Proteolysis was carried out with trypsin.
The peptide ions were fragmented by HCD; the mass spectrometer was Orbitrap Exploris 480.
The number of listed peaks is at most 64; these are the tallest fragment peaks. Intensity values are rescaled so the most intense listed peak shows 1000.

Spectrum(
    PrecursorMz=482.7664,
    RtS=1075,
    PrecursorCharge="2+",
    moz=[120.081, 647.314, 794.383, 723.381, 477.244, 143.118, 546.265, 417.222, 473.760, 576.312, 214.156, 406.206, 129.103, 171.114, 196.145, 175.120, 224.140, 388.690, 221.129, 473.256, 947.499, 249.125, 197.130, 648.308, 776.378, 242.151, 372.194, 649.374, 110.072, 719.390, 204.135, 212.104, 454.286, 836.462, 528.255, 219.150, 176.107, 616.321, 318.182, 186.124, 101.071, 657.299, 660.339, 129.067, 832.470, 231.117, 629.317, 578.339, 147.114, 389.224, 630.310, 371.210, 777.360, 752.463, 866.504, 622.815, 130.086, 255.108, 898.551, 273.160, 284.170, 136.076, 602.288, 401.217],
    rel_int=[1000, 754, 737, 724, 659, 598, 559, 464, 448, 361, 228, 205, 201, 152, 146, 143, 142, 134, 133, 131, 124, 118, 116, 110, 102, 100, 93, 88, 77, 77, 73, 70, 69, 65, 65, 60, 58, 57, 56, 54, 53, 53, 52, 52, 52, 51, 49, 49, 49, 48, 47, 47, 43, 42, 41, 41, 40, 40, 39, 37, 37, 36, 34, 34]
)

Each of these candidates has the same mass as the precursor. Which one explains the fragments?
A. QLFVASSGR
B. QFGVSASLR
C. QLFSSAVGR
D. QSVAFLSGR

Option: A; peptide: QLFVASSGR. For the b and y ions, the match counts are 8 for A, 2 for B, 6 for C and 2 for D.

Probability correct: 0.99
Annotated peaks: 175.120 -> y1, 406.206 -> y4, 477.244 -> y5, 576.312 -> y6, 723.381 -> y7, 836.462 -> y8, 242.151 -> b2, 389.224 -> b3, 224.140 -> b2-H2O, 371.210 -> b3-H2O, 372.194 -> b3-NH3, 101.071 -> a1, 214.156 -> a2, 473.760 -> prec-H2O++, 120.081 -> immonium F
Apparently also in the isolation window: GIFTEGANR (2+, m/z 482.75): 171.114 -> b2, 318.182 -> b3, 417.222 -> y4, 546.265 -> y5, 647.314 -> y6, 794.383 -> y7